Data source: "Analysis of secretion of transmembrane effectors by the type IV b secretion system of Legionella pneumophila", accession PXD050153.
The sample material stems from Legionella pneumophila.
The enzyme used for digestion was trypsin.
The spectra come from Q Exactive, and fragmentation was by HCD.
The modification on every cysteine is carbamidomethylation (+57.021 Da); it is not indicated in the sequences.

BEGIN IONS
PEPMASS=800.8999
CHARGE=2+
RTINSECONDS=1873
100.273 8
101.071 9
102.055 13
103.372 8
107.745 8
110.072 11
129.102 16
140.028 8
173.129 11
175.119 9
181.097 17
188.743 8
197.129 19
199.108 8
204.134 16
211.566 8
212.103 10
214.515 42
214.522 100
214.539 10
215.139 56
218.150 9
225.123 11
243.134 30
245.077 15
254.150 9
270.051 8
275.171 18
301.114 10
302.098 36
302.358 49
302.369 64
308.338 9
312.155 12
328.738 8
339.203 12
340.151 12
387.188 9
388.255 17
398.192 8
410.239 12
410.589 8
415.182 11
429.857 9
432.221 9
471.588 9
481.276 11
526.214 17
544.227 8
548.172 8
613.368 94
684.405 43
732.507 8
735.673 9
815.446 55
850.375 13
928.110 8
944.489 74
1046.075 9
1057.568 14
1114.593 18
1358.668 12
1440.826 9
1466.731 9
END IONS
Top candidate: EIDEGIEMAPQIAGK
Probability correct: 99%
Mods: none | Theoretical neutral mass: 1599.7814 Da | Backbone bonds with an ion: 10 of 14 | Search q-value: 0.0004 | Observed mass: 1599.785 Da
Peak annotations: 101.07 [Imm-Q] | 102.06 [a1] | 129.10 [y1-H2O] | 204.13 [y2] | 215.14 [a2] | 225.12 [b2-H2O] | 243.13 [b2] | 245.08 [int DE] | 275.17 [y3] | 302.10 [int DEG] | 339.20 [int PQI] | 340.15 [b3-H2O] | 388.26 [y4] | 410.24 [int APQI] | 415.18 [int IDEG] | 526.21 [b5-H2O] | 544.23 [b5] | 613.37 [y6] | 684.41 [y7] | 815.45 [y8] | 944.49 [y9] | 1057.57 [y10] | 1114.59 [y11] | 1358.67 [y13]